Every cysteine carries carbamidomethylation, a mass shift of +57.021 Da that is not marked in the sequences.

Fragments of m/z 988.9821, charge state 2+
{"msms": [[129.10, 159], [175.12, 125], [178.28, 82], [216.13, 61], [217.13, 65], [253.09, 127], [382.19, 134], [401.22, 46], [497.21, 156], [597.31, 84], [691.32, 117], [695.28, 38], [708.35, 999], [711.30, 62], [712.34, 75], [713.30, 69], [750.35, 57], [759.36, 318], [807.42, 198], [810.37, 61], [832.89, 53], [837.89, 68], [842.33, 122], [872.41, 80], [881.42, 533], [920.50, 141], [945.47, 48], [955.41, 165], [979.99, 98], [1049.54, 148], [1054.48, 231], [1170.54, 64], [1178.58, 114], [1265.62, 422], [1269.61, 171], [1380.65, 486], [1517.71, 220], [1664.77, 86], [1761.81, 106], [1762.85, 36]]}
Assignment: SKPFHDSEELVPLCYR, probability 99%
PTMs: only the fixed ones | Theoretical neutral mass: 1975.9462 Da | Precursor mass error: +1.7 ppm | Matched intensity: 80% | Bond coverage: 12 of 15 | Protein match: Intraflagellar transport protein 122 homolog (Ift122, Q6NWV3) | Neutral mass: 1975.950 Da | Order taken from the database: P12-Y15
Identified fragments: y1 at 175.12, y5 at 708.35, y6 at 807.42, y7 at 920.50, y8 at 1049.54, y9 at 1178.58, y10 at 1265.62, y11 at 1380.65, y12 at 1517.71, y12 2+ at 759.36, y13 at 1664.77, y13 2+ at 832.89, y14 at 1761.81, y14 2+ at 881.42, y15 2+ at 945.47, b2 at 216.13, b5 at 597.31, b6 at 712.34, b10 at 1170.54, b11 at 1269.61, y5-NH3 at 691.32, y12-H2O 2+ at 750.35, y14-H2O 2+ at 872.41, internal HD at 253.09, internal PFH at 382.19, internal PFHD at 497.21

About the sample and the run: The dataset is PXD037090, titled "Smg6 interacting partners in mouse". Derived from Mus musculus. Experimental condition: material: chromatoid body from testis; genotype: control (Smg6 floxed, Ngn3-Cre negative); extract: DDX4 immunoprecipitation (chromatoid body isolation). The digestion used trypsin. Spectra were acquired by HCD fragmentation; the instrument was LTQ Orbitrap Elite.